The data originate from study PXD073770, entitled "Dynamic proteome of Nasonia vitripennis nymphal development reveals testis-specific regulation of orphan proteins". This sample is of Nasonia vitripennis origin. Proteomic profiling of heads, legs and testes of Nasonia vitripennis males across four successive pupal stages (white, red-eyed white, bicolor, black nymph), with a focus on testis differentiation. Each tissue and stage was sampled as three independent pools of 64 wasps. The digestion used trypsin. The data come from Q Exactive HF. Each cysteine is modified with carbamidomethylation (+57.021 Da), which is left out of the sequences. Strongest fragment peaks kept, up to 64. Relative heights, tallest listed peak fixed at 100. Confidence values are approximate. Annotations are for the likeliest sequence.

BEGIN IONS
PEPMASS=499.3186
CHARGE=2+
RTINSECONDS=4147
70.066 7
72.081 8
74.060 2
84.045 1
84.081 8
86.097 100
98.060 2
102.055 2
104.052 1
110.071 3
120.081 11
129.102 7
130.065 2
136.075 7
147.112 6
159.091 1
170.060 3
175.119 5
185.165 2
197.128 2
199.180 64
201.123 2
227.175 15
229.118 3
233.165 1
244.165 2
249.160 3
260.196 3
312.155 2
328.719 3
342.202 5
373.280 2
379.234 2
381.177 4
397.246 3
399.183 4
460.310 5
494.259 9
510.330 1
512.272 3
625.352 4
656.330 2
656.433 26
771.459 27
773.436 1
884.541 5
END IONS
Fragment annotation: 147.112 [y1], 260.196 [y2], 373.280 [y3], 460.310 [y4], 656.433 [y6], 328.719 [y6^2], 771.459 [y7], 884.541 [y8], 227.175 [b2], 342.202 [b3], 625.352 [b6], 129.102 [y1-H2O], 199.180 [a2], 197.128 [int(PV)], 201.123 [int(SI)], 229.118 [int(ID)], 312.155 [int(DPV)], 397.246 [int(PVSI)], 399.183 [int(DPVS)], 510.330 [int(PVSII)], 70.066 [imm. P], 72.081 [imm. V], 84.081 [imm. K-NH3], 86.097 [imm. L/I]
Potential peptides:
1. IIDPVSIIK 99%
Modified residues: none | Theoretical neutral mass: 996.6219 Da | Error: +0.7 ppm | Bond coverage: 7 of 8 | Protein: Tether containing UBX domain for GLUT4 (100113923, A0A7M7H6K3) | Position in protein: 204-212 | Residues whose order the peaks leave open: P4-V5